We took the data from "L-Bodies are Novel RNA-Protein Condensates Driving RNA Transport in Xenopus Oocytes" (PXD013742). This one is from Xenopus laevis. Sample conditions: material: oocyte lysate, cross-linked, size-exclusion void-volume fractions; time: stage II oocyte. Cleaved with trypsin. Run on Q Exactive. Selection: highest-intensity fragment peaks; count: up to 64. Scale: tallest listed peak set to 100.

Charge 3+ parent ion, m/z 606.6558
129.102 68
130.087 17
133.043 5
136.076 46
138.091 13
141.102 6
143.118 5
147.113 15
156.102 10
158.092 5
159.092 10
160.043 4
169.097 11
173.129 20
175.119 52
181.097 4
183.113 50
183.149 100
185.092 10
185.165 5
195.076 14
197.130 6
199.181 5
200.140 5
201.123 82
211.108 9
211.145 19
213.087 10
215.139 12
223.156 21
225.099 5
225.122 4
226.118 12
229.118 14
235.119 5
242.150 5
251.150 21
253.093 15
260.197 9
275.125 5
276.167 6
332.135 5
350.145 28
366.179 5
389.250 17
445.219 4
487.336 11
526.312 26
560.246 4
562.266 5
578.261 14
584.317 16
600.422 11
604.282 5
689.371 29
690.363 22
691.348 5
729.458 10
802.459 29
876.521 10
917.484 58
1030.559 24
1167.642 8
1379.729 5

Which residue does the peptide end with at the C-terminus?
Residue: arginine (R).

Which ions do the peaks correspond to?
y1 (175.119), y2 (276.167), y3 (389.250), y4 (526.312), y5 (689.371), y6 (802.459), y7 (917.484), y8 (1030.559), y9 (1167.642), y9(2+) (584.317), y11 (1379.729), y11(2+) (690.363), b2 (229.118), y1-NH3 (158.092), b2-H2O (211.108), a2 (201.123), internal PI-CO (183.149), internal PD-CO (185.092), internal VP (197.130), internal PI (211.145), internal PD (213.087), internal LT (215.139), internal HI-CO (223.156), internal DH-CO (225.099), internal HI (251.150), internal DH (253.093), internal PDH (350.145), internal DHI (366.179), internal PDHID (578.261), imm. Y (136.076)

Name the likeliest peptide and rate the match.
1) EVPIPDHIDIYHLTR | 99%

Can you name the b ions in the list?
b2.

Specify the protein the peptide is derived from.
ATP-binding cassette sub-family F member 2 (abcf2.S, A0A8J0SYL0), residues 130 to 144; the same sequence is also encoded elsewhere (other genes: 2).